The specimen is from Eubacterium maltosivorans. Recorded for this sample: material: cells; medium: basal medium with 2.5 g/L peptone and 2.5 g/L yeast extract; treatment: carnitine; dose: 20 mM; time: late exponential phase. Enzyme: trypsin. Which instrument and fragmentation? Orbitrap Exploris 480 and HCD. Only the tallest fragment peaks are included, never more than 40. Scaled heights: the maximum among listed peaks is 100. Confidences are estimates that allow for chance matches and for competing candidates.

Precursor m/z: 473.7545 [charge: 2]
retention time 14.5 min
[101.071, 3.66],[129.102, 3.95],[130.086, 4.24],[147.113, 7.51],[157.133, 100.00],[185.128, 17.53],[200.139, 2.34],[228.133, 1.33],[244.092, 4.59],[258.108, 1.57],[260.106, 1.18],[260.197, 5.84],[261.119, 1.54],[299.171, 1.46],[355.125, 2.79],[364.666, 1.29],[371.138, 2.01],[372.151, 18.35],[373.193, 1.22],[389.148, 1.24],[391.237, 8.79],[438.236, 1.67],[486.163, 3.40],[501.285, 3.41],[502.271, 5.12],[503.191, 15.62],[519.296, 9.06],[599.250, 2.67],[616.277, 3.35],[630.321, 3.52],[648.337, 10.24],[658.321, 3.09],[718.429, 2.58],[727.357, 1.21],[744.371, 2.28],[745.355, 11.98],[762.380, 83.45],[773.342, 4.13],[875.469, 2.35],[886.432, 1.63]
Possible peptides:
1. AINEQMLK	almost certain, 99%
Mods: none; Chemical formula: C40H71N11O13S; Calculated mass: 945.4954 Da; Precursor mass error: -1.0 ppm; Explained intensity: 92%; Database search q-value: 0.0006; Protein's organism: Eubacterium maltosivorans; Measured neutral mass: 945.494 Da
Peaks accounted for: 101.071 Q immonium; 129.102 y1-18; 130.086 y1-17; 147.113 y1; 157.133 a2; 185.128 b2; 200.139 internal IN-28; 228.133 internal IN; 244.092 internal NE; 258.108 internal EQ; 260.106 internal QM; 260.197 y2; 299.171 b3; 371.138 internal EQM-18; 372.151 internal NEQ; 373.193 internal QML; 389.148 internal EQM; 391.237 y3; 438.236 y7^2; 501.285 y4-18; 502.271 y4-17; 503.191 internal NEQM; 519.296 y4; 630.321 y5-18; 648.337 y5; 744.371 y6-18; 745.355 y6-17; 762.380 y6; 875.469 y7